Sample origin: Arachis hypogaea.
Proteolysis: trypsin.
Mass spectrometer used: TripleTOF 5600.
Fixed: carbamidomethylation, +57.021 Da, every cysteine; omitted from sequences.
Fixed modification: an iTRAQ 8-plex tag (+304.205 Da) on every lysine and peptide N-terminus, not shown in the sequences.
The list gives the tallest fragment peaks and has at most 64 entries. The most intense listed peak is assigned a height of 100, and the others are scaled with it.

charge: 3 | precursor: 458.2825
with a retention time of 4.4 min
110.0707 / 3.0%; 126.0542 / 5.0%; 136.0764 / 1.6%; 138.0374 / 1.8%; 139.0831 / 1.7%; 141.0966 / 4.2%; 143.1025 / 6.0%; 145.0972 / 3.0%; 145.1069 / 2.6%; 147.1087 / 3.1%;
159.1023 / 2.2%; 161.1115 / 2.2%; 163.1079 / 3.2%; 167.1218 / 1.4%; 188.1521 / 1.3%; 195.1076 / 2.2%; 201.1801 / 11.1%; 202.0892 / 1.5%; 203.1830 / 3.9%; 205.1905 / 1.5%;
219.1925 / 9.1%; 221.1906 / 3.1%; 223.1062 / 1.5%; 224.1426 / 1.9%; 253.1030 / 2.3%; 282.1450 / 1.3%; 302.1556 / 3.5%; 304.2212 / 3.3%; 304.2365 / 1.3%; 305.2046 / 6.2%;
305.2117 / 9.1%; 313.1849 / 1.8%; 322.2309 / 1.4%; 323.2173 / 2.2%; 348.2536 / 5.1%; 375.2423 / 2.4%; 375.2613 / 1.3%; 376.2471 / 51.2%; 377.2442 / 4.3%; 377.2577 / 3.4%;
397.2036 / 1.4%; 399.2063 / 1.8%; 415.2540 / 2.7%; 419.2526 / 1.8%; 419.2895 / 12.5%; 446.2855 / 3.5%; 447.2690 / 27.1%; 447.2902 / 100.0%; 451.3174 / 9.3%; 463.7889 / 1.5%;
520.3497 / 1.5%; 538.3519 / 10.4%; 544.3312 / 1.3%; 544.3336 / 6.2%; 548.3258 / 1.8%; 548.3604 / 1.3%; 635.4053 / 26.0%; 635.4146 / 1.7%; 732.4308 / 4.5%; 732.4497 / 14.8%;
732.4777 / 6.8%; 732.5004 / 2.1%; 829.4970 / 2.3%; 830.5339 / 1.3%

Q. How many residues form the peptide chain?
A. The peptide has 8 residues.

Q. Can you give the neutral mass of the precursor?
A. 1371.826 Da. Working: subtract the proton mass 1.00728 from the m/z, then multiply by 3.

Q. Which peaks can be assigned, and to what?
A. 451.3174 (y1), 538.3519 (y2), 635.4053 (y3), 732.4497 (y4), 829.4970 (y5), 415.2540 (y5^2+), 463.7889 (y6^2+), 376.2471 (b1), 447.2902 (b2), 544.3336 (b3), 520.3497 (y2-18), 348.2536 (a1), 419.2895 (a2), 282.1450 (int PPS), 305.2117 (whole tag)

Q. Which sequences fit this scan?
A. AAPPPPSK
Assignment confidence: fairly confident
Could also be: AAPPPSPK (doubtful)
The fragments do not clearly separate these candidates.